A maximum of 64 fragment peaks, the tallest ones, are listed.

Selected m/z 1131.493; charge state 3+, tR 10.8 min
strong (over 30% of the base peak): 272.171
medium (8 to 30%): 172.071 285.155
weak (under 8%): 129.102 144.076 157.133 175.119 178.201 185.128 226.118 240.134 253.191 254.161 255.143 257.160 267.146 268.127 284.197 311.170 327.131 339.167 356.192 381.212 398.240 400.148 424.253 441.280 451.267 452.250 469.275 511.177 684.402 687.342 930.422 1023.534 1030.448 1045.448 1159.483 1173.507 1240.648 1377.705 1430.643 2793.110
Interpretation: NGILAIEGTGSDVDDDMSGDEKQDNESNVDPR
Assignment confidence: 0.90
Other possibilities: n/a
Mods: none; Calculated mass: 3391.4594 Da; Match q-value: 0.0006
What each peak is:
y2	272.17
b3	285.16
b2	172.07
y1	175.12
b5-17	452.25
y8	930.42
b5	469.28
b4	398.24
a5	441.28
b4-17	381.21
y10	1173.51
a2	144.08
a3	257.16
y9	1045.45
y2-17	255.14
y6	687.34
b3-17	268.13
y12	1430.64
internal-LA	185.13
internal-LA-28	157.13
y2-18	254.16
b3-18	267.15
b5-18	451.27
internal-GIL	284.20

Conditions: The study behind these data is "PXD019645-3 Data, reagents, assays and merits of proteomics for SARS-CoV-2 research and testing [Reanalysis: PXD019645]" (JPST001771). Recorded for this sample: material: cells. Digestion: trypsin. The spectra were recorded on Orbitrap Fusion Lumos.